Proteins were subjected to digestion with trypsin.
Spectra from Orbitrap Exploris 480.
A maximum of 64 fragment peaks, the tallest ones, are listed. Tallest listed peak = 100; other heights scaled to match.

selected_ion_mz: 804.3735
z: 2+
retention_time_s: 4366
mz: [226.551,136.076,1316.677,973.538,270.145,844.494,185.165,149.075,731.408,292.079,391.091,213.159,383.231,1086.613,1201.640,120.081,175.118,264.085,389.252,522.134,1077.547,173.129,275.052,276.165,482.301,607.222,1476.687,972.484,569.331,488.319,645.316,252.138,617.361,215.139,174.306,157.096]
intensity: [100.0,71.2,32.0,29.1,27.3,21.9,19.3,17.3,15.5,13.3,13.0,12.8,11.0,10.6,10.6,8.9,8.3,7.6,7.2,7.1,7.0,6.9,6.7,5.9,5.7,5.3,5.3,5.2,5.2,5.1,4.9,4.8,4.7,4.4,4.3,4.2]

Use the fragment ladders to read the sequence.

The precursor at m/z 804.3735 with charge 2+ has a neutral mass of 1606.732 Da.

y ladder, read from the C-terminal end, beginning with water plus a proton (19.018):
y1 175.118: +156.100 = R
y2 276.165: +101.047 = T
y3 389.252: +113.087 = L/I
y4 488.319: +99.067 = V
y5 617.361: +129.042 = E
y6 731.408: +114.047 = N
y7 844.494: +113.086 = L/I
y8 973.538: +129.044 = E
y9 1086.613: +113.075 = L/I
y10 1201.640: +115.027 = D
y11 1316.677: +115.037 = D
Step from the final y ion to the whole peptide (MH+): 291.06 = a gap (could be C(+57.02) + M, in either order)

With a proton (1.007) as the starting point, the b ladder from the N-terminus reads:
b2 292.079: +291.072 = a gap (could be C(+57.02) + M, in either order)
b4 522.134: +230.055 = perhaps D + D

Result: [gap 291.072]DDLELNEVLTR, incomplete where a mass is shown. L = Leu or Ile.

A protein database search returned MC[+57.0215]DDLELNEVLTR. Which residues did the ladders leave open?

- MC[+57.0215]: calculated 291.071, observed 291.072
Total: 1606.733 Da calculated, 1606.732 Da from the precursor.

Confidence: 0.99
Fragment matches: 175.118 -> y1, 276.165 -> y2, 389.252 -> y3, 488.319 -> y4, 617.361 -> y5, 731.408 -> y6, 844.494 -> y7, 973.538 -> y8, 1086.613 -> y9, 1201.640 -> y10, 1316.677 -> y11, 1476.687 -> y12, 292.079 -> b2, 522.134 -> b4, 264.085 -> a2, 391.091 -> int. C[+57.0215]DD